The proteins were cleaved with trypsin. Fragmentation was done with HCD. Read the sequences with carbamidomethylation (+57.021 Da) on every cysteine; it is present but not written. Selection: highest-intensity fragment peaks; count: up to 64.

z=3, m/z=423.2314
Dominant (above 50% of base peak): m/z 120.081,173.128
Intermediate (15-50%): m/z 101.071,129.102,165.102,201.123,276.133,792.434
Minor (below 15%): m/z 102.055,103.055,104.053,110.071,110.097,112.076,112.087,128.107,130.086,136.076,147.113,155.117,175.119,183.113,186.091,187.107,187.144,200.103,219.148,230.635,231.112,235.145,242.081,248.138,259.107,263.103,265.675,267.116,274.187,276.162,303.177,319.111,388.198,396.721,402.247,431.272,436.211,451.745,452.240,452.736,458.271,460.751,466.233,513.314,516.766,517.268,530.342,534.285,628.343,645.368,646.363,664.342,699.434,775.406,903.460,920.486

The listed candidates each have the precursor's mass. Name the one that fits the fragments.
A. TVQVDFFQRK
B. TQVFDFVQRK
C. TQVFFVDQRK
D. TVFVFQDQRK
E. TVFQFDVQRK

Option E. How many b and y ions match? 4 for A, 6 for B, 5 for C, 6 for D and 11 for E.

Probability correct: 0.99
Fragment assignments: 101.071 Q immonium; 112.087 R-NH3 immonium; 120.081 F immonium; 129.102 y1-H2O; 130.086 y1-NH3; 147.113 y1; 173.128 a2; 183.113 b2-H2O; 201.123 b2; 248.138 internal FQ-CO; 263.103 internal FD; 265.675 y4^2; 276.133 internal FQ; 396.721 y6^2; 431.272 y3; 451.745 y7-H2O^2; 452.240 y7-NH3^2; 460.751 y7^2; 513.314 y4-NH3; 530.342 y4; 534.285 y8^2; 628.343 y5-NH3; 645.368 y5; 775.406 y6-NH3; 792.434 y6; 903.460 y7-NH3; 920.486 y7